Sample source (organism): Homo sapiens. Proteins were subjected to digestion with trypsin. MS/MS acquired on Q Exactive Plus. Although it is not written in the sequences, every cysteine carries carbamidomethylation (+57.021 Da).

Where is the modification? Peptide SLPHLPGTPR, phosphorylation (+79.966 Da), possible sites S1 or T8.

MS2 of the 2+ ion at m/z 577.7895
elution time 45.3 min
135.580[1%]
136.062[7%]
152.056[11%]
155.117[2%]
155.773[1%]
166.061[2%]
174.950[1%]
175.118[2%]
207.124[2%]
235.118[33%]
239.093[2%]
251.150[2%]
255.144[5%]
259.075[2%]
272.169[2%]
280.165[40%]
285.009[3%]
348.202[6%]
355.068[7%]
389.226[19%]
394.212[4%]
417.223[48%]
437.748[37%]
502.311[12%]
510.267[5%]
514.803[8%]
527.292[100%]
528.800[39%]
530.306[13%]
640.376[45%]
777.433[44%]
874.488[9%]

S1, not T8, is consistent with y5 at 527.292, y6 at 640.376 and y7 at 777.433. Position of the modification: S1. Written out: S(ph)LPHLPGTPR.

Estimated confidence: 0.99
Peaks accounted for: 175.118: y1; 207.124: int. PH-28; 235.118: int. PH; 251.150: int. HL; 255.144: y2-17; 272.169: y2; 280.165: b3-98; 348.202: int. LPH; 389.226: y7^2; 417.223: b4-98; 437.748: y8^2; 510.267: y5-17; 527.292: y5; 528.800: prec-98^2; 530.306: b5-98; 640.376: y6; 777.433: y7; 874.488: y8